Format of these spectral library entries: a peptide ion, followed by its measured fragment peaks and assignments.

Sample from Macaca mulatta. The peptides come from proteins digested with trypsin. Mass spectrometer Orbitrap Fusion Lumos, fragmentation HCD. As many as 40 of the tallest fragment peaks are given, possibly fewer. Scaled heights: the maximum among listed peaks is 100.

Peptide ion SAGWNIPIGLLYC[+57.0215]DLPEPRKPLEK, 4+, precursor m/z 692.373
159.08 9 b2
159.09 12 Imm-W
178.20 10
178.22 35
183.15 15 internal IP-CO
200.14 9
211.14 8 internal IP
244.11 9 internal GW
276.07 8 internal C[+57.0215]D
358.15 13 internal GWN
374.18 9
381.25 8 internal IPIG
434.28 8 y7(2+)
439.13 16 internal YC[+57.0215]D
499.20 7 b5-NH3
516.22 15 b5
547.33 16 y9(2+)
548.95 12 y13(3+)
603.86 20 y10(2+)
611.30 9 b6-H2O
612.28 13 b6-NH3
629.31 35 b6
661.38 23 y11(2+)
713.40 17 y18(3+)
713.73 26 y18(3+) M+1
726.36 8 b7
741.40 62 y12(2+)
801.53 7
822.93 100 y13(2+)
867.54 25 y7
879.47 37 y14(2+)
896.47 33 b9
947.52 8
964.52 45 y16(2+)
1009.55 28 b10
1021.06 10 y17(2+)
1069.59 37 y18(2+)
1093.64 33 y9
1122.62 7 b11
1206.71 7 y10
Certainty: almost certain, 99%

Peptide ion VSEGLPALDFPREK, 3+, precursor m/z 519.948
141.10 9
149.05 8
159.08 21 internal EG-CO
159.11 22 a2
169.10 21 b2-H2O
173.13 25
175.12 7
178.20 20
178.22 57
187.07 14 internal EG
187.11 18 b2
201.12 11
217.08 12 internal SE
274.10 39 internal SEG
282.05 8
299.06 14
359.19 18
370.12 7
387.18 7
397.21 13 internal EGLP
416.04 8
423.91 9
529.31 12 y4
536.80 100 y9(2+)
586.83 7
587.34 9
621.85 14 y11(2+)
635.36 24
676.38 34 y5
677.37 14 y12-H2O(2+)
685.89 11
686.38 17 y12(2+)
729.89 13 y13(2+)
791.41 27 y6
792.42 12
829.50 12
838.51 14
904.49 20 y7
975.52 14 y8
1072.58 75 y9
Certainty: almost certain, 99%

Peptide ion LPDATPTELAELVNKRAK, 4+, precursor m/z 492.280
178.21 16
201.09 10 internal AE
213.09 19 internal PD
284.12 21 internal PDA
303.21 20
314.17 13 internal ELA
325.68 17
367.16 14
385.17 24 internal PDAT
397.21 12 b4
404.20 11
414.78 21 y7(2+)
418.24 16
455.25 11
459.51 20
459.76 34
470.27 11
479.30 32 y8(2+)
480.25 19 b5-H2O
490.29 14 y13(3+)
498.26 52 b5
514.82 100 y9(2+)
571.36 80 y10(2+)
612.34 17
616.39 32 y5
626.87 20 y11-H2O(2+)
635.36 14
635.87 78 y11(2+)
678.35 21 b7-H2O
686.40 25 y12(2+)
691.39 16
696.36 10 b7
715.46 23 y6
725.92 22 y13-H2O(2+)
734.93 18 y13(2+)
825.40 26 b8
828.54 16 y7
829.52 11
830.49 13
957.59 11 y8
Certainty: highly likely, 95%